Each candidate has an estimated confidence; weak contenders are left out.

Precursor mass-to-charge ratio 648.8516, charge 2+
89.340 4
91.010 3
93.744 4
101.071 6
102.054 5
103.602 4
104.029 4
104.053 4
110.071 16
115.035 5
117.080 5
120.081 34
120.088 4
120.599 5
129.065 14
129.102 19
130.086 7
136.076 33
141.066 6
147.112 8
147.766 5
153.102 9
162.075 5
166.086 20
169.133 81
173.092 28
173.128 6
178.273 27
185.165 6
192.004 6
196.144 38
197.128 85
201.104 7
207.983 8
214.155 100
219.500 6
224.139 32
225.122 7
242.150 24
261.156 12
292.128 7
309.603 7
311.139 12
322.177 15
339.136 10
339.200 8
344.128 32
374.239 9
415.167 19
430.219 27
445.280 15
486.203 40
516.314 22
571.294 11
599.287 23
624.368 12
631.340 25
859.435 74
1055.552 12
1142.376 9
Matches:
#1 QLPVPMDAALNK, 99%
Molecular formula: C57H97N15O17S | Theoretical neutral mass: 1295.6908 Da | Precursor error: -1.6 ppm | Share of listed intensity explained: 50% | Backbone bonds with an ion: 9 of 11 | Protein's organism: Homo sapiens | Measured neutral mass: 1295.689 Da | Peptide ends: one end was not made by the enzyme | Residues whose order the peaks leave open: Q1-L2, P5-M6
Peak identities: 101.071 = a1, 104.053 = imm M, 129.102 = y1-H2O, 130.086 = y1-NH3, 147.112 = y1, 214.155 = a2, 224.139 = b2-H2O, 225.122 = b2-NH3, 242.150 = b2, 261.156 = y2, 322.177 = b3-NH3, 339.200 = b3, 344.128 = PMD internal, 374.239 = y3, 415.167 = PMDA internal, 430.219 = y8²⁺, 445.280 = y4, 486.203 = PMDAA internal, 516.314 = y5, 599.287 = PMDAAL internal, 631.340 = y6, 859.435 = y8, 1055.552 = y10

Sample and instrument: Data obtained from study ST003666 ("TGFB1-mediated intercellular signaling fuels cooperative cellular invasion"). Biological source: Homo sapiens. Sample conditions: material: conditioned medium; strain: leader subpopulation. Protease: trypsin. Instrument: Thermo Orbitrap Fusion Lumos Tribrid; fragmentation: HCD.